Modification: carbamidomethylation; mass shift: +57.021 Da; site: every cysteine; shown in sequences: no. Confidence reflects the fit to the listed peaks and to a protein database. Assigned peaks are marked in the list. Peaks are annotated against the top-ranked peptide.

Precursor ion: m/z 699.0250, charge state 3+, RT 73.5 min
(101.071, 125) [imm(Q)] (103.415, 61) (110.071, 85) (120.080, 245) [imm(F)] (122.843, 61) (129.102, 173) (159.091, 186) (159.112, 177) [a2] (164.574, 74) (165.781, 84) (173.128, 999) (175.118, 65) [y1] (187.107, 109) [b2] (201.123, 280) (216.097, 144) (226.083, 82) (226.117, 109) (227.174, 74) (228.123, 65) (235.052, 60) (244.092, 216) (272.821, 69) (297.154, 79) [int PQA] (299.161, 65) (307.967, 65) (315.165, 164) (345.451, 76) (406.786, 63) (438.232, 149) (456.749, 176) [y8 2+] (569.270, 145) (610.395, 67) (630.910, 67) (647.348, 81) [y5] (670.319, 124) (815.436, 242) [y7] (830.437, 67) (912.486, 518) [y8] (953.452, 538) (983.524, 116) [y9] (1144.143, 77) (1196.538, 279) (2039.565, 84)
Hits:
1) SVATGPMTPQAAAPPAFPEVR: 0.90
PTMs: none
Calculated monoisotopic mass: 2094.0568 Da
Cleavages seen: 6 of 20
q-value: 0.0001
Precursor neutral mass: 2094.053 Da

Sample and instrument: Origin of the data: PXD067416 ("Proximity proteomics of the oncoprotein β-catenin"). Organism(s): Homo sapiens. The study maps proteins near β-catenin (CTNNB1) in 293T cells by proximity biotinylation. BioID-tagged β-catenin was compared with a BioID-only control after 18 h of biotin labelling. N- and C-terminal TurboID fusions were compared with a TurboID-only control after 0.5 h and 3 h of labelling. Recorded for this sample: strain: HEK293T; material: cells, streptavidin pull-down of biotinylated proteins; treatment: biotin; dose: 500 µM biotin; time: 0.5 h biotin labelling; medium: DMEM with 10% fetal bovine serum. Digest: trypsin. How were the spectra acquired? On LTQ Orbitrap Velos, using HCD.